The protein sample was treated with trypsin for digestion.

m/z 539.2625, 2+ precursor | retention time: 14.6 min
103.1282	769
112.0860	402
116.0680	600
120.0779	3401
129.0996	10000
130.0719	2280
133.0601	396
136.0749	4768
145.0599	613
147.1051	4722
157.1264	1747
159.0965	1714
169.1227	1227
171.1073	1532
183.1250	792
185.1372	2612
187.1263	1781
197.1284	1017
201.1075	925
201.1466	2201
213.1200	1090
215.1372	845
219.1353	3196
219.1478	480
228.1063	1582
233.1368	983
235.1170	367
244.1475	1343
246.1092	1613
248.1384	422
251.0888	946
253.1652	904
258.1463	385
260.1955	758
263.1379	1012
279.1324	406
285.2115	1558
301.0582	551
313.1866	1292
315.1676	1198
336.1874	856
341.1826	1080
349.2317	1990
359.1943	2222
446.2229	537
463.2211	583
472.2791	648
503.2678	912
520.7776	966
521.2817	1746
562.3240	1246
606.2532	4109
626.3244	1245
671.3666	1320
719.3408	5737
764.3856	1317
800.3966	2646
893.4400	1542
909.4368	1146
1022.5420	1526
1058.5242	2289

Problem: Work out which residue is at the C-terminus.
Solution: Lysine [K].

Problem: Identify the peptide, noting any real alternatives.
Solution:
1. SGTILGCSPDK: strong

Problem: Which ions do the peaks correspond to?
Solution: 145.0599 -> b2 | 246.1092 -> b3 | 341.1826 -> b4-H2O | 359.1943 -> b4 | 446.2229 -> y4 | 472.2791 -> b5 | 606.2532 -> y6 | 719.3408 -> b8

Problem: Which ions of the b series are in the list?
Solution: b2, b3, b4, b5 and b8.

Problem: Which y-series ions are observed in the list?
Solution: y4 and y6.